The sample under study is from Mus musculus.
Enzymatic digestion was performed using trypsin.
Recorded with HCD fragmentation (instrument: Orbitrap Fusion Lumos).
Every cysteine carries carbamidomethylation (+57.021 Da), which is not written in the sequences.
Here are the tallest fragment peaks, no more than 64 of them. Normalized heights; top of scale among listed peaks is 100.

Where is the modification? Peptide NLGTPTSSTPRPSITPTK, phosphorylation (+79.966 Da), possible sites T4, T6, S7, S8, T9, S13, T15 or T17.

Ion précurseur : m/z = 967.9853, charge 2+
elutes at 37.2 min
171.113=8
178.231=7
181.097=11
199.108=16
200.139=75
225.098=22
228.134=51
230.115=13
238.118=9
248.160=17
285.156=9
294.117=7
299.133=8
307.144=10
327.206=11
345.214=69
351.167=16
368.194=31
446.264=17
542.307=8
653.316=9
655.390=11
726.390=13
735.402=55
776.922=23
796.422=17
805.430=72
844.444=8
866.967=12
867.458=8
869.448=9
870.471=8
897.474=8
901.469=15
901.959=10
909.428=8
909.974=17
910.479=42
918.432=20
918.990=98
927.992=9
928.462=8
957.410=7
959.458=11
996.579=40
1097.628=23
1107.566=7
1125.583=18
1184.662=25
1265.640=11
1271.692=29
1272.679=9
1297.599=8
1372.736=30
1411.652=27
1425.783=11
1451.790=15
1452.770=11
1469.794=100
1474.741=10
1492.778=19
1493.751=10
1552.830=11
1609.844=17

The residue carrying it is T4: NLGT(+79.97)PTSSTPRPSITPTK. T4, not T6, is consistent with y14²⁺ at 735.402, y13 at 1372.736 and y14 at 1469.794. A fit to y14²⁺ at 735.402, y13 at 1372.736 and y14 at 1469.794 is obtained with T4 and not with S7. T4, not S8, is consistent with y14²⁺ at 735.402, y13 at 1372.736 and y14 at 1469.794.

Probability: 0.99
Assignments: 248.16 y2, 345.21 y3, 446.26 y4, 996.58 y9, 1097.63 y10, 1184.66 y11, 1271.69 y12, 1372.74 y13, 1469.79 y14, 735.40 y14²⁺, 228.13 b2, 285.16 b3, 327.21 y3-H2O, 1451.79 y14-H2O, 1452.77 y14-NH3, 1552.83 y15-H3PO4, 776.92 y15-H3PO4²⁺, 1609.84 y16-H3PO4, 805.43 y16-H3PO4²⁺, 901.96 y17-H2O²⁺, 368.19 b4-H3PO4, 653.32 b7-H3PO4, 1492.78 b15-H3PO4, 200.14 a2, 918.99 p-H3PO4²⁺, 959.46 p-NH3²⁺, 171.11 internal LG, 181.10 internal PT-H2O, 199.11 internal PT